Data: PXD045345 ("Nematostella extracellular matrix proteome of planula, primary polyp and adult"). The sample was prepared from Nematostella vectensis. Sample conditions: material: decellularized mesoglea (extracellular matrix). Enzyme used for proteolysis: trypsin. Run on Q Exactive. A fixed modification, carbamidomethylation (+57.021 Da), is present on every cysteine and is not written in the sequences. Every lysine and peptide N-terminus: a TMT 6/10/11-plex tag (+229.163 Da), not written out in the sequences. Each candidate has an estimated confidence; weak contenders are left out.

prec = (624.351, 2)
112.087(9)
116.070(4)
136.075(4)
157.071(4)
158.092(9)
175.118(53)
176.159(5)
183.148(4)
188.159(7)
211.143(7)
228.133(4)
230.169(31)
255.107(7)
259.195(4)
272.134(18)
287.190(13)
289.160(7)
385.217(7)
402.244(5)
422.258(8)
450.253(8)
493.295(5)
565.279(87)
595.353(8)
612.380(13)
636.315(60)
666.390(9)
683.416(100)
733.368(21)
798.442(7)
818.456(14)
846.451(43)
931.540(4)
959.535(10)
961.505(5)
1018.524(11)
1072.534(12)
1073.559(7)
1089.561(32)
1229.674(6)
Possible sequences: {"GYDAPLLNR": "99%"}
Modifications: only the fixed ones | Elemental formula: C53[13C]4H91N14[15N]O16 | Intensity explained: 85% | Species: Nematostella vectensis | Stretches of unproven order: none
Peaks accounted for:
112.087,imm. R-NH3
136.075,imm. Y
158.092,y1-NH3
175.118,y1
183.148,int. PL-CO
211.143,int. PL
228.133,int. LN
230.169,whole tag
259.195,a1
272.134,y2-NH3
287.190,b1
289.160,y2
385.217,y3-NH3
402.244,y3
422.258,a2
450.253,b2
565.279,b3
595.353,y5-NH3
612.380,y5
636.315,b4
666.390,y6-NH3
683.416,y6
733.368,b5
798.442,y7
818.456,a6
846.451,b6
931.540,a7
959.535,b7
961.505,y8